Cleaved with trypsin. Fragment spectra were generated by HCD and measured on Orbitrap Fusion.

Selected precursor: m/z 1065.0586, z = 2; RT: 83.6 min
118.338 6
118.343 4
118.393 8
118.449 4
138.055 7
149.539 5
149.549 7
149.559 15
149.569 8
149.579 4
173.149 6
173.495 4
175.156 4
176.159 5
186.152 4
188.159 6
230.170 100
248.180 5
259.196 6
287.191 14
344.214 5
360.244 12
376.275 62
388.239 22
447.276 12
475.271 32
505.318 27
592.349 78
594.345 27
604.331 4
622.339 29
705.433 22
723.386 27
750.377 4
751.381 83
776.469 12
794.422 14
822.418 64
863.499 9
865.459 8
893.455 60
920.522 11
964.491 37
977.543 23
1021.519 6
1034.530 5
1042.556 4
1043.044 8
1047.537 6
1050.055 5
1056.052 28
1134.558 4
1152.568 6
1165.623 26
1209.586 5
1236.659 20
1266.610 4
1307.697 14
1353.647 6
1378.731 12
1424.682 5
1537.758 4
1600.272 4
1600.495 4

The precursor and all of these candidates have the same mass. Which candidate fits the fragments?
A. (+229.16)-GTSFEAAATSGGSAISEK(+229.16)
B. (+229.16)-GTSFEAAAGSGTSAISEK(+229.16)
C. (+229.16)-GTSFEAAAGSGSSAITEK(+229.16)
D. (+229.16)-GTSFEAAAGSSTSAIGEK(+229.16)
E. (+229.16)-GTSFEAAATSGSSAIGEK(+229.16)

A: (+229.16)-GTSFEAAATSGGSAISEK(+229.16). For the b and y ions, the match counts are 26 for A, 23 for B, 15 for C, 15 for D and 18 for E.

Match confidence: 99%
Peak assignments: 230.170: cleaved tag, 259.196: a1+, 287.191: b1+, 360.244: a2+, 376.275: y1+, 388.239: b2+, 447.276: a3+, 475.271: b3+, 505.318: y2+, 592.349: y3+, 594.345: a4+, 604.331: b4-H2O+, 622.339: b4+, 705.433: y4+, 723.386: a5+, 751.381: b5+, 776.469: y5+, 794.422: a6+, 822.418: b6+, 863.499: y6+, 865.459: a7+, 893.455: b7+, 920.522: y7+, 964.491: b8+, 977.543: y8+, 1047.537: b9-H2O+, 1056.052: prec-H2O++, 1134.558: b10-H2O+, 1152.568: b10+, 1165.623: y10+, 1209.586: b11+, 1236.659: y11+, 1266.610: b12+, 1307.697: y12+, 1353.647: b13+, 1378.731: y13+, 1424.682: b14+, 1537.758: b15+